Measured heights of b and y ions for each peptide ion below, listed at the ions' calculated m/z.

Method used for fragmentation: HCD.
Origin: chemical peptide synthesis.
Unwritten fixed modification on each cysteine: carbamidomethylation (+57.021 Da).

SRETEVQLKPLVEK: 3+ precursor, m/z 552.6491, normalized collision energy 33
147.11 / 39 (y1), 244.14 / 3 (b2), 276.16 / 22 (y2), 293.18 / 4 (y5(2+)),
302.14 / 6 (b5(2+)), 351.67 / 9 (b6(2+)), 357.23 / 6 (y6(2+)), 373.18 / 3 (b3),
375.22 / 13 (y3), 413.77 / 3 (y7(2+)), 415.70 / 8 (b7(2+)), 472.25 / 3 (b8(2+)),
474.23 / 8 (b4), 477.80 / 3 (y8(2+)), 488.31 / 4 (y4), 527.34 / 15 (y9(2+)),
536.29 / 2 (b9(2+)), 584.82 / 8 (b10(2+)), 585.36 / 100 (y5), 603.27 / 84 (b5),
641.36 / 16 (b11(2+)), 642.38 / 5 (y11(2+)), 690.90 / 10 (b12(2+)), 702.34 / 57 (b6),
706.90 / 3 (y12(2+)), 713.46 / 26 (y6), 755.42 / 11 (b13(2+)), 826.54 / 28 (y7),
830.40 / 59 (b7), 943.48 / 59 (b8), 954.60 / 5 (y8), 1071.58 / 16 (b9)

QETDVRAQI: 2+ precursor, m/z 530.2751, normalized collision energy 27
132.10 / 22 (y1), 258.11 / 30 (b2), 260.16 / 6 (y2), 331.20 / 6 (y3),
359.16 / 5 (b3), 400.70 / 7 (b7(2+)), 401.72 / 14 (y7(2+)), 464.73 / 25 (b8(2+)),
474.18 / 3 (b4), 487.30 / 62 (y4), 586.37 / 68 (y5), 701.39 / 48 (y6),
729.35 / 2 (b6), 800.39 / 11 (b7), 802.44 / 100 (y7), 928.45 / 3 (b8),
931.48 / 15 (y8)

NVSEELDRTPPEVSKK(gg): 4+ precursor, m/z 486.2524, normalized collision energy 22
214.12 / 70 (b2), 238.65 / 1 (y3(2+)), 261.16 / 5 (y1), 288.18 / 8 (y4(2+)),
301.15 / 3 (b3), 389.25 / 3 (y2), 401.23 / 7 (y6(2+)), 424.23 / 7 (y10(3+)),
449.75 / 100 (y7(2+)), 461.92 / 10 (y11(3+)), 476.28 / 28 (y3), 500.28 / 6 (y8(2+)),
504.94 / 6 (y12(3+)), 522.75 / 7 (b9(2+)), 547.95 / 7 (y13(3+)), 559.24 / 2 (b5),
575.35 / 23 (y4), 576.96 / 98 (y14(3+)), 578.33 / 3 (y9(2+)), 609.99 / 22 (y15(3+)),
619.80 / 2 (b11(2+)), 635.84 / 30 (y10(2+)), 684.33 / 5 (b12(2+)), 692.38 / 35 (y11(2+)),
704.39 / 10 (y5), 756.90 / 74 (y12(2+)), 787.35 / 2 (b7), 801.45 / 31 (y6),
821.43 / 4 (y13(2+)), 864.94 / 2 (y14(2+)), 898.50 / 5 (y7), 1044.50 / 2 (b9)

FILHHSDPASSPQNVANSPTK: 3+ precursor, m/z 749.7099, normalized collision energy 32
147.11 / 15 (y1), 248.16 / 5 (y2), 261.16 / 16 (b2), 345.21 / 30 (y3),
374.24 / 3 (b3), 425.71 / 37 (b7(2+)), 432.25 / 20 (y4), 474.24 / 31 (b8(2+)),
479.75 / 4 (y9(2+)), 509.76 / 31 (b9(2+)), 511.30 / 8 (b4), 528.28 / 100 (y10(2+)),
546.29 / 20 (y5), 553.27 / 16 (b10(2+)), 571.79 / 9 (y11(2+)), 596.79 / 7 (b11(2+)),
617.33 / 78 (y6), 648.36 / 14 (b5), 699.35 / 6 (y14(2+)), 709.35 / 7 (b13(2+)),
716.39 / 29 (y7), 735.39 / 10 (b6), 766.37 / 6 (b14(2+)), 815.90 / 5 (b15(2+)),
830.44 / 72 (y8), 850.42 / 84 (b7), 851.42 / 32 (b16(2+)), 868.91 / 3 (y17(2+)),
937.44 / 5 (y18(2+)), 947.47 / 3 (b8), 958.50 / 23 (y9), 993.99 / 3 (y19(2+)),
1000.48 / 4 (b19(2+)), 1018.51 / 20 (b9), 1055.55 / 75 (y10), 1105.54 / 8 (b10),
1142.58 / 12 (y11), 1192.57 / 17 (b11), 1229.61 / 14 (y12)

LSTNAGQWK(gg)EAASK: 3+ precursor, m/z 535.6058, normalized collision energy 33
147.11 / 42 (y1), 201.12 / 65 (b2), 234.14 / 64 (y2), 305.18 / 43 (y3),
376.22 / 46 (y4), 467.24 / 34 (y7(2+)), 487.25 / 32 (b5), 505.26 / 100 (y5),
559.78 / 15 (y9(2+)), 595.30 / 76 (y10(2+)), 652.32 / 45 (y11(2+)), 672.33 / 13 (b7),
702.85 / 33 (y12(2+)), 746.36 / 46 (y13(2+)), 747.40 / 83 (y6), 933.48 / 93 (y7),
1061.54 / 18 (y8), 1118.56 / 93 (y9), 1189.60 / 55 (y10)

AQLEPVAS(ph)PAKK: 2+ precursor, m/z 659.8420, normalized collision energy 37
147.11 / 8 (y1), 200.10 / 100 (b2), 275.21 / 3 (y2), 313.19 / 24 (b3),
439.23 / 4 (y8(2+)), 442.23 / 3 (b4), 443.30 / 26 (y4), 681.33 / 4 (y6),
877.45 / 29 (y8), 1119.58 / 3 (y10)

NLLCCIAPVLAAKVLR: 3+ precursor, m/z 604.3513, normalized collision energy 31
175.12 / 3 (y1), 228.13 / 35 (b2), 288.20 / 2 (y2), 329.22 / 2 (y6(2+)),
341.22 / 25 (b3), 385.77 / 4 (y7(2+)), 387.27 / 4 (y3), 483.83 / 27 (y9(2+)),
501.25 / 2 (b4), 515.37 / 6 (y4), 519.35 / 28 (y10(2+)), 575.89 / 10 (y11(2+)),
586.40 / 9 (y5), 655.90 / 24 (y12(2+)), 657.44 / 17 (y6), 735.92 / 35 (y13(2+)),
770.52 / 14 (y7), 792.46 / 17 (y14(2+)), 845.40 / 1 (b7), 869.59 / 5 (y8),
966.65 / 100 (y9), 1037.68 / 45 (y10), 1150.77 / 10 (y11), 1310.80 / 6 (y12)

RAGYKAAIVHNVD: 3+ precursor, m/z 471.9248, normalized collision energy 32
134.04 / 20 (y1), 233.11 / 12 (y2), 285.17 / 8 (b3), 288.67 / 7 (b5(2+)),
324.18 / 52 (b6(2+)), 359.70 / 25 (b7(2+)), 416.25 / 7 (b8(2+)), 448.23 / 70 (b4),
465.78 / 25 (b9(2+)), 484.22 / 25 (y4), 534.31 / 100 (b10(2+)), 576.33 / 50 (b5),
583.28 / 14 (y5), 591.33 / 35 (b11(2+)), 640.86 / 4 (b12(2+)), 647.36 / 7 (b6),
696.37 / 14 (y6), 718.40 / 6 (b7), 767.40 / 17 (y7), 831.48 / 5 (b8),
838.44 / 9 (y8), 930.55 / 6 (b9)

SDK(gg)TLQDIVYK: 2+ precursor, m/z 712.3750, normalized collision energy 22
147.11 / 19 (y1), 203.07 / 3 (b2), 310.18 / 55 (y2), 409.24 / 30 (y3),
445.20 / 49 (b3), 522.33 / 13 (y4), 546.25 / 21 (b4), 611.35 / 100 (y9(2+)),
637.36 / 27 (y5), 659.34 / 18 (b5), 668.86 / 10 (y10(2+)), 765.41 / 36 (y6),
787.39 / 16 (b6), 878.50 / 45 (y7), 902.42 / 13 (b7), 979.55 / 73 (y8),
1015.51 / 23 (b8), 1114.57 / 41 (b9), 1277.64 / 23 (b10)

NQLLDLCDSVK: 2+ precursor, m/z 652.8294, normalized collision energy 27
147.11 / 4 (y1), 243.11 / 94 (b2), 246.18 / 2 (y2), 333.21 / 5 (y3),
356.19 / 55 (b3), 448.24 / 5 (y4), 469.28 / 7 (b4), 531.78 / 1 (y9(2+)),
584.30 / 3 (b5), 595.81 / 2 (y10(2+)), 608.27 / 18 (y5), 697.39 / 1 (b6),
721.35 / 21 (y6), 836.38 / 73 (y7), 949.47 / 100 (y8), 1062.55 / 91 (y9)

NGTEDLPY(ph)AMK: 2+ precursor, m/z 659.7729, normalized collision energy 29
147.11 / 20 (y1), 172.07 / 9 (b2), 273.12 / 9 (b3), 278.15 / 2 (y2),
349.19 / 2 (y3), 401.68 / 2 (y6(2+)), 517.19 / 4 (b5), 689.27 / 100 (y5),
802.36 / 34 (y6), 917.38 / 38 (y7), 1046.43 / 24 (y8), 1147.47 / 7 (y9)